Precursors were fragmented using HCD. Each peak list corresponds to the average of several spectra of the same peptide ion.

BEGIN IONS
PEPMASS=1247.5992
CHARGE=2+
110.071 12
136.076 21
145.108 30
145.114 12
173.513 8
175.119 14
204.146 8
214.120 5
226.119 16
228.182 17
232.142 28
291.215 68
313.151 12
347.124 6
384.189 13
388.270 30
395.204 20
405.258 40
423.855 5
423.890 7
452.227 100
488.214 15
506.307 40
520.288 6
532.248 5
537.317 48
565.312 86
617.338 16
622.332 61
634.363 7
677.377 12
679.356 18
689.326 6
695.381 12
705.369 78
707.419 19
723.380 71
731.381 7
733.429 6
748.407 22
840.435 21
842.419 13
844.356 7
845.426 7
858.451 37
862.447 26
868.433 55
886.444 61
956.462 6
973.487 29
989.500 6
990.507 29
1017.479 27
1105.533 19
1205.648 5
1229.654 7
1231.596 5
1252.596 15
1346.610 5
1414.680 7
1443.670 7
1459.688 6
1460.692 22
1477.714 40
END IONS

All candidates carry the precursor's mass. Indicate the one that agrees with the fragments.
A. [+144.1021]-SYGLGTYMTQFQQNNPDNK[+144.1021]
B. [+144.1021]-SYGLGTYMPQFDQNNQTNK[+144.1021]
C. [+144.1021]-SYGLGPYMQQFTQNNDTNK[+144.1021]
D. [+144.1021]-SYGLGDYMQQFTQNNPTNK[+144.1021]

[+144.1021]-SYGLGTYMPQFDQNNQTNK[+144.1021], listed as B. b and y ion matches: 16 for A, 18 for B, 8 for C and 8 for D.

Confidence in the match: 0.99
Peak labels:
291.215	y_1
405.258	y_2
506.307	y_3
634.363	y_4
748.407	y_5
862.447	y_6
990.507	y_7
1105.533	y_8
1252.596	y_9
1477.714	y_11
232.142	b_1
395.204	b_2
452.227	b_3
565.312	b_4
622.332	b_5
723.380	b_6
886.444	b_7
1017.479	b_8
617.338	y_4-NH3
731.381	y_5-NH3
845.426	y_6-NH3
973.487	y_7-NH3
1460.692	y_11-NH3
705.369	b_6-H2O
868.433	b_7-H2O
204.146	a_1
537.317	a_4
695.381	a_6
858.451	a_7
989.500	a_8
226.119	int. PQ
488.214	int. PQFD
136.076	immonium Y
145.108	intact tag